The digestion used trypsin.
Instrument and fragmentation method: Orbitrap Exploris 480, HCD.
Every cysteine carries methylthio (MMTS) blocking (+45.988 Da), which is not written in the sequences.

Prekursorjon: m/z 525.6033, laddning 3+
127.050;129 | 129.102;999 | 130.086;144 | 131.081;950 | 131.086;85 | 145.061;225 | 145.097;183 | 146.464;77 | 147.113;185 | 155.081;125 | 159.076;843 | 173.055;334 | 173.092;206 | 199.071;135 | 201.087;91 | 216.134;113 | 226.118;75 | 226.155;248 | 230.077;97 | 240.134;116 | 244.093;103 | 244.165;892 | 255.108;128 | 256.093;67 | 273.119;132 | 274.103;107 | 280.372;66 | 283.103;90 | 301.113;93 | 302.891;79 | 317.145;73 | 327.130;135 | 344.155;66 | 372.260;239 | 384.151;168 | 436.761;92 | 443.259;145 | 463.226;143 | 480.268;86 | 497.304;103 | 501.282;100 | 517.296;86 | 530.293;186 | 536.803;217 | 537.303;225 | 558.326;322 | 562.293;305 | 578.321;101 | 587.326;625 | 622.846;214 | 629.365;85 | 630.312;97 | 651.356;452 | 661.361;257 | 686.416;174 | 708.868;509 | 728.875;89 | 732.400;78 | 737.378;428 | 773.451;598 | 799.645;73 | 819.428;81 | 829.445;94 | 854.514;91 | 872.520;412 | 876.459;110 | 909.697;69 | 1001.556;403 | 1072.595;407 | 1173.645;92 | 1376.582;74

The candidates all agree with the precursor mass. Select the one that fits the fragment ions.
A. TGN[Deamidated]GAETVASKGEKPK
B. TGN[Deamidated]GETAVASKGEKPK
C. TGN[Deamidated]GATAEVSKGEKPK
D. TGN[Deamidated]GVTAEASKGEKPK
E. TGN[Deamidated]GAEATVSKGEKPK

C
Matching the b and y ions to the spectrum gives 14 for A, 12 for B, 20 for C, 12 for D and 16 for E.

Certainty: firm, 98%
Identified fragments: 129.102 -> y1-H2O, 131.081 -> a2, 244.165 -> y2, 159.076 -> b2, 587.326 -> y11++, 773.451 -> y7, 708.868 -> y14++, 651.356 -> y13++, 737.378 -> y15++, 872.520 -> y8, 1072.595 -> y10, 1001.556 -> y9, 173.055 -> int. GN[Deamidated], 558.326 -> y5, 226.155 -> y2-H2O, 372.260 -> y3, 537.303 -> y10++ 13C, 145.061 -> int. GN[Deamidated]-CO, 536.803 -> y10++, 622.846 -> y12++, 173.092 -> int. AT, 147.113 -> y1, 145.097 -> int. AT-CO, 686.416 -> y6, 384.151 -> b5-H2O, 443.259 -> int. KGEK, 130.086 -> y1-NH3, 155.081 -> int. AT-H2O, 216.134 -> int. SK, 274.103 -> b3, 244.093 -> int. N[Deamidated]GA, 578.321 -> y11-H2O++, 501.282 -> y9++, 230.077 -> int. GN[Deamidated]G, 301.113 -> int. GN[Deamidated]GA, 1173.645 -> y11, 436.761 -> y8++, 201.087 -> int. AE, 854.514 -> y8-H2O, 256.093 -> b3-H2O